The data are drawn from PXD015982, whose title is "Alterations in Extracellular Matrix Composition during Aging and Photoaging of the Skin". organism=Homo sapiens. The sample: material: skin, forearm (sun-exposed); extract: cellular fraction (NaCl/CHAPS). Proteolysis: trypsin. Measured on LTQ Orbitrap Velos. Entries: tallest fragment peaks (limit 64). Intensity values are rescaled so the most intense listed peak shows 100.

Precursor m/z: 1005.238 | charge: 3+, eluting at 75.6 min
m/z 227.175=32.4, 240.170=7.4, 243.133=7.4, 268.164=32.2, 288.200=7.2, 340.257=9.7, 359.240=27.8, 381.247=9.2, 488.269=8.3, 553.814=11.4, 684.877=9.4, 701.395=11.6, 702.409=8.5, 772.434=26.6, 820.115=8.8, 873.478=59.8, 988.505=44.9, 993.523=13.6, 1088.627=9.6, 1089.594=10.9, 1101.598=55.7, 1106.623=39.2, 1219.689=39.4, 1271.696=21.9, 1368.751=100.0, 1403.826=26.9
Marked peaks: b2 at 227.175; int(LE) at 243.133; int(PGI) at 268.164; y2 at 288.200; b3 at 340.257; y3 at 359.240; int(PGIL) at 381.247; b10++ at 553.814; y13++ at 684.877; y6 at 701.395; b13++ at 702.409; y7 at 772.434; y8 at 873.478; y9 at 988.505; b10-H2O at 1088.627; b10-NH3 at 1089.594; y10 at 1101.598; b10 at 1106.623; b11 at 1219.689; y12 at 1271.696; y13 at 1368.751; b13 at 1403.826
Proposed sequence: LLLLDLSHNSLLALEPGILDTANVEALR
Confidence: 0.99
Formula: C135H229N35O42 | Calculated mass: 3012.6859 Da | Cleavages seen: 14 of 27 | Species: Homo sapiens | Precursor neutral mass: 3012.692 Da | Residues whose order the peaks leave open: L4-S10, L12-A13, L14-E15, G17-I18, N23-E25, L27-R28